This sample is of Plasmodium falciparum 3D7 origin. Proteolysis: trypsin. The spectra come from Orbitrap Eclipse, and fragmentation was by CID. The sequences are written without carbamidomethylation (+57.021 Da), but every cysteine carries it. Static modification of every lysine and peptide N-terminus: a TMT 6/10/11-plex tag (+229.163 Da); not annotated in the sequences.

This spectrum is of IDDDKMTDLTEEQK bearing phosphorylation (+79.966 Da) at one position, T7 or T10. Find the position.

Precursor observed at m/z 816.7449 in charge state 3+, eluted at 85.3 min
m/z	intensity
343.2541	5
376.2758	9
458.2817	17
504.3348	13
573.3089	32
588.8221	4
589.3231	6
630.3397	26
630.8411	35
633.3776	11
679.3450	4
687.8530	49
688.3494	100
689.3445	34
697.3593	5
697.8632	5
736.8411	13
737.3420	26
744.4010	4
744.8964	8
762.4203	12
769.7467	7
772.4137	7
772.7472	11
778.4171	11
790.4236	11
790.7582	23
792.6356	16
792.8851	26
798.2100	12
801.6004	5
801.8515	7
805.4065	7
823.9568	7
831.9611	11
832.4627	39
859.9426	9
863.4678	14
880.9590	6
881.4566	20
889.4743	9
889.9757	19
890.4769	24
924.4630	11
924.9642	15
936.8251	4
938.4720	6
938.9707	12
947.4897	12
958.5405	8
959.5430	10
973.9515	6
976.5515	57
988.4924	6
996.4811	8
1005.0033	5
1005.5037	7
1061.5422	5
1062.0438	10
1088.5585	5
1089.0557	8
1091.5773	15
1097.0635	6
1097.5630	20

Site assignment: T7 (IDDDKMT(+79.97)DLTEEQK). What is seen for y5 at 863.4678, y6 at 976.5515 and y7 at 1091.5773 fits T7 and does not fit T10.

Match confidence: very high, 99%
Identified fragments: b1 = 343.2541 | y1 = 376.2758 | b2 = 458.2817 | y2 = 504.3348 | b3 = 573.3089 | b6++ = 588.8221 | b6++ 13C = 589.3231 | b7-H3PO4++ = 630.3397 | b7-H3PO4++ 13C = 630.8411 | y3 = 633.3776 | b8-H3PO4++ = 687.8530 | b8++ = 736.8411 | y4 = 762.4203 | y10-H3PO4++ = 831.9611 | y5 = 863.4678 | y11-H3PO4++ = 889.4743 | y11++ = 938.4720 | y11++ 13C = 938.9707 | y6-H2O = 958.5405 | y6 = 976.5515 | y7 = 1091.5773